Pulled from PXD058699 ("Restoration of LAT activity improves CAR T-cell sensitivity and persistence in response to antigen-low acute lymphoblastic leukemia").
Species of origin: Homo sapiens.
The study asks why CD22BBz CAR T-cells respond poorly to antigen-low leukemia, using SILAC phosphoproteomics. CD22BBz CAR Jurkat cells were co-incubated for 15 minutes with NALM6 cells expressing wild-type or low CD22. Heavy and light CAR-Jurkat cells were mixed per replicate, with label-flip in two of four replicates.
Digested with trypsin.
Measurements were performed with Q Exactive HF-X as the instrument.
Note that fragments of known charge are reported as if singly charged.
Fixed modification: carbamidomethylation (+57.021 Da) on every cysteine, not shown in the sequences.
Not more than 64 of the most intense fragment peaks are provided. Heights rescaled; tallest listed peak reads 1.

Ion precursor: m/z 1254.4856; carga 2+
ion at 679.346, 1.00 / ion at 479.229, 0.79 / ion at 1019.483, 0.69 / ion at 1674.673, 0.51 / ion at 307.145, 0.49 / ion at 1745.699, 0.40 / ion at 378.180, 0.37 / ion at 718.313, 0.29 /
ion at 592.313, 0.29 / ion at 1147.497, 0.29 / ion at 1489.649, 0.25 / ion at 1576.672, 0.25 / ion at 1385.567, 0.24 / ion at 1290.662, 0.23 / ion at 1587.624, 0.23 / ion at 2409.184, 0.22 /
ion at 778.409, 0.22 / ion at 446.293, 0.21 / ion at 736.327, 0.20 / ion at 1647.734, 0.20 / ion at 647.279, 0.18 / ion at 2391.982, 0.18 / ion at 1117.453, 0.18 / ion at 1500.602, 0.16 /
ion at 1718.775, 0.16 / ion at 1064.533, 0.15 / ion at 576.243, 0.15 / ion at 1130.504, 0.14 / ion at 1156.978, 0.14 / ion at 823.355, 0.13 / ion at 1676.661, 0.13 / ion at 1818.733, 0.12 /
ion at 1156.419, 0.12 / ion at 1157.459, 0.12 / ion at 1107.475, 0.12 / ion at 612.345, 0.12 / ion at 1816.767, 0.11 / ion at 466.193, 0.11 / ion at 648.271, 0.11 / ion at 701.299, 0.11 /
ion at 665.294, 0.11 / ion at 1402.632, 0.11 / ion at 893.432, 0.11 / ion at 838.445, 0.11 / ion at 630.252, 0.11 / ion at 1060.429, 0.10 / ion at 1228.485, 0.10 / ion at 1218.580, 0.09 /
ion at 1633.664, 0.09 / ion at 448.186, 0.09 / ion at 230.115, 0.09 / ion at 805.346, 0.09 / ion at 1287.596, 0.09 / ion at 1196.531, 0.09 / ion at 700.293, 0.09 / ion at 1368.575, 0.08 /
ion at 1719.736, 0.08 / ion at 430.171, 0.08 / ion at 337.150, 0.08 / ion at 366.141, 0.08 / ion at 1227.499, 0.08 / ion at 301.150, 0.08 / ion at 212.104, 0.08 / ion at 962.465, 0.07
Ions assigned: 307.145 [y(2)+ +CK], 378.180 [y(3)+ +A], 479.229 [y(4)+ +T], 592.313 [y(5)+ +L], 679.346 [y(6)+ +S], 778.409 [y(7)+ +V], 893.432 [y(8)+ +D], 1060.429 [y(9)+ +S(ph)], 1117.453 [y(10)+ +G], 466.193 [b(5)+], 665.294 [b(7)+ +QA], 736.327 [b(8)+ +A], 823.355 [b(9)+ +S], 962.465 [y(9)-H3PO4+], 1019.483 [y(10)-H3PO4+], 1227.499 [y(11)-H2O+], 1228.485 [y(11)-NH3+], 1218.580 [y(12)-H3PO4+], 1385.567 [y(13)-H3PO4+], 1500.602 [y(14)-H3PO4+], 1587.624 [y(15)-H3PO4+], 1674.673 [y(16)-H3PO4+], 1745.699 [y(17)-H3PO4+], 1816.767 [y(18)-H3PO4+], 448.186 [b(5)-H2O+], 576.243 [b(6)-H2O+], 647.279 [b(7)-H2O+], 648.271 [b(7)-NH3+], 718.313 [b(8)-H2O+], 805.346 [b(9)-H2O+], 212.104 [internal-TQ-H2O], 230.115 [internal-TQ], 301.150 [internal-TQA]
Proposed peptides:
1. GGSYTQAASSDS(ph)AQGS(ph)DVSLTACK - highly likely, 90%
2. GGSYTQAASS(ph)DSAQGS(ph)DVSLTACK - less likely, 10%
Positional isomers that this scan does not fully resolve.
Modified residues: phosphorylation on S12 and phosphorylation on S16
Bonds covered: 13 of 23
Organism: Homo sapiens
Precursor neutral mass: 2506.957 Da
Order taken from the database: G1-T5, Q6-A7, S10-Q14, C23-K24